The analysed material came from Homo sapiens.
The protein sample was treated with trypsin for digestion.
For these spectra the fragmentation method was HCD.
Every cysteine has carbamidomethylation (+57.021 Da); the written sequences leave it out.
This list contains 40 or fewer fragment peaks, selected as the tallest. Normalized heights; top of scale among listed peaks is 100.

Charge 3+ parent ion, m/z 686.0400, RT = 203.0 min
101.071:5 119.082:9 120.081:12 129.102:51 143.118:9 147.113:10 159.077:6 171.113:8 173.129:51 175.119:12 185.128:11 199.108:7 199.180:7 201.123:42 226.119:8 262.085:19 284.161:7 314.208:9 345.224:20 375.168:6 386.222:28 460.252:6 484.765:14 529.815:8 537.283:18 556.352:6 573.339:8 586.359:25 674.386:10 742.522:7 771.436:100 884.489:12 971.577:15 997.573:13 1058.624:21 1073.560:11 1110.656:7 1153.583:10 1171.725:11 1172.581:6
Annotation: 771.436 = y7, 173.129 = a2, 201.123 = b2, 386.222 = y7++, 345.224 = y3, 175.119 = y1, 185.128 = AL internal, 1153.583 = b12-H2O, 674.386 = y6, 143.118 = GL-CO internal, 226.119 = PGA internal, 171.113 = GL internal, 573.339 = y5, 199.108 = PT internal, 460.252 = y4
Leading candidate: SLKPGALSNSESIPTIDGLR selected as M+1
Assignment confidence: 80%
Lower-ranked matches: SLKPGALSN(deam)SESIPTIDGLR - 10%
Either deamidation, or the instrument picked a heavier isotope.
From protein: STAM-binding protein (STAMBP, O95630)
Position in protein: 236-255
Observed mass: 2055.098 Da (M+1 peak)